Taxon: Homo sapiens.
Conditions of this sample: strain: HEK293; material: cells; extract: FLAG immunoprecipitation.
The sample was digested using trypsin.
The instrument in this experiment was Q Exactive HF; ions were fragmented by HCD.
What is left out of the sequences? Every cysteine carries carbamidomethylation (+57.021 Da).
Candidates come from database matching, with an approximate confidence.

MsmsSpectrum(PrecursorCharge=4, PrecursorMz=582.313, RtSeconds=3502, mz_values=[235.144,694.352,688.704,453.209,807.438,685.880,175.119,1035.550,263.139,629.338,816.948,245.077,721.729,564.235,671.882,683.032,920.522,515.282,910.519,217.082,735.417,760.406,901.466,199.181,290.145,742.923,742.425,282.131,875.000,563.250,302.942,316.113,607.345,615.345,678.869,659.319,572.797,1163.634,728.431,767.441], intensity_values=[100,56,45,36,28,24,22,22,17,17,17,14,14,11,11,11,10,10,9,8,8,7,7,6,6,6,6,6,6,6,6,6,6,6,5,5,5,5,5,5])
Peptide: YVDEASKKEIKDILIQYDR 0.99
Molecular formula: C104H168N26O34
Theoretical neutral mass: 2325.2216 Da
Bonds covered: 13 of 18
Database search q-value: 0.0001
Source protein: Small ribosomal subunit protein uS9 (RPS16, P62249)
Measured neutral mass: 2325.223 Da
Stretches of unproven order: D3-E4, S6-K7, K8-I10, I15-Q16
Identified fragments:
175.119	y(1)
217.082	int. DE-CO
235.144	a(2)
245.077	int. DE
263.139	b(2)
282.131	y(4)-H2O(2+)
290.145	y(2)
316.113	int. DEA
453.209	y(3)
607.345	y(15)(3+)
688.704	y(17)(3+)
694.352	y(5)
721.729	y(18)(3+)
760.406	b(13)(2+)
767.441	y(12)(2+)
807.438	y(6)
816.948	b(14)(2+)
875.000	y(14)(2+)
910.519	y(15)(2+)
920.522	y(7)
1035.550	y(8)
1163.634	y(9)